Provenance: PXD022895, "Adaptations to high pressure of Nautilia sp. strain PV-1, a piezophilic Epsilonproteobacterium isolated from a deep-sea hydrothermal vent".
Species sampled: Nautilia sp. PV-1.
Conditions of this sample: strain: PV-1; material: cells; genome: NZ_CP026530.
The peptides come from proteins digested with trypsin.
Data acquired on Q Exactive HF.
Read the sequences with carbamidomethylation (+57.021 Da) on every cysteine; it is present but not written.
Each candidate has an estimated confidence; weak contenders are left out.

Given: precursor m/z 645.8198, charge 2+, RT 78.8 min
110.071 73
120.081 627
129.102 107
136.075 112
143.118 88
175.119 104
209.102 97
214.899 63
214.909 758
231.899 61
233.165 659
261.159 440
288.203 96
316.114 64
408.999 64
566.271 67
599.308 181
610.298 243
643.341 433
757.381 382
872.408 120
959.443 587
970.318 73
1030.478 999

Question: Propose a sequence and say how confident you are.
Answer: LFASDNPEELR (99%)

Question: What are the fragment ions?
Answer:
120.081 imm(F)
175.119 y1
233.165 a2
261.159 b2
288.203 y2
643.341 y5
757.381 y6
872.408 y7
959.443 y8
1030.478 y9

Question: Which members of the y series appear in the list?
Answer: y1, y2, y5, y6, y7, y8 and y9.

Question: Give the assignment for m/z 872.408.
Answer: m/z 872.408 = y7; the last 7 residues (DNPEELR), charge 1+.

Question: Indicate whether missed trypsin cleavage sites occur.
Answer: Missed sites: 0.